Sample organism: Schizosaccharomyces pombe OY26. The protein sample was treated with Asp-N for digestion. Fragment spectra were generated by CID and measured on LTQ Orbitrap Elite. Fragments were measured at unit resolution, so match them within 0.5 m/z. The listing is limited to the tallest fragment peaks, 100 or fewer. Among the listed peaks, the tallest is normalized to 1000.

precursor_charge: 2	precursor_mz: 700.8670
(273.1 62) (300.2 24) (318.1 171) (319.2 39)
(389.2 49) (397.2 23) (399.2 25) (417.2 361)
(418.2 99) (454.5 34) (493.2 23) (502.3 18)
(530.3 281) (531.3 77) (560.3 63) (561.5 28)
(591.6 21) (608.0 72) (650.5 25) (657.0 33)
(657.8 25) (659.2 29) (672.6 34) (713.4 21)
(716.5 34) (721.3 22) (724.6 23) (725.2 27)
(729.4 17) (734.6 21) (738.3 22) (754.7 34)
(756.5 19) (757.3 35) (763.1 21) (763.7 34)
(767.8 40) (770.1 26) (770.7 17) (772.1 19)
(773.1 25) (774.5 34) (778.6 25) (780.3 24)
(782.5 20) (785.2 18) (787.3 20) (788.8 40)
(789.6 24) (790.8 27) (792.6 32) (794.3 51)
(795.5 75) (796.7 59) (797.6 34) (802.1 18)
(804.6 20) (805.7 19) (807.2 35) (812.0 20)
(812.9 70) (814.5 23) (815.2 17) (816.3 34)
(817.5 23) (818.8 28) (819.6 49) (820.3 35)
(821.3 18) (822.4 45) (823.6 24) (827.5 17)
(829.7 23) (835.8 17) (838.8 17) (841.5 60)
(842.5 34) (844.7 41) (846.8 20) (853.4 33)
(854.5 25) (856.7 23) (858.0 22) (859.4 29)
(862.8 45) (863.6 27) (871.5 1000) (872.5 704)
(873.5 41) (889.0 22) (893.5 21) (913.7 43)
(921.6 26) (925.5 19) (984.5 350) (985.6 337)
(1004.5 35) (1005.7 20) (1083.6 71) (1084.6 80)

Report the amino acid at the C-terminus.
Histidine (H).

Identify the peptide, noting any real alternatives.
DAMVIPTLYGALH - 0.99

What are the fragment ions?
397.2 y4, 560.3 y5, 774.5 y7, 871.5 y8, 984.5 y9, 1083.6 y10, 318.1 b3, 417.2 b4, 530.3 b5, 841.5 b8, 1004.5 b9, 399.2 b4-H2O, 389.2 a4, 418.2 b4 M+1, 531.3 b5 M+1, 842.5 b8 M+1, 872.5 y8 M+1

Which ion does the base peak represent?
Peak m/z 871.5 -> y8: the last 8 residues (PTLYGALH), charge 1+.

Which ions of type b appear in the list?
b3, b4, b5, b8 and b9.

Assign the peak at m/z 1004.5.
The identity of the m/z 1004.5 peak is b9: the first 9 residues (DAMVIPTLY), charge 1+.

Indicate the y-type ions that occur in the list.
y4, y5, y7, y8, y9 and y10.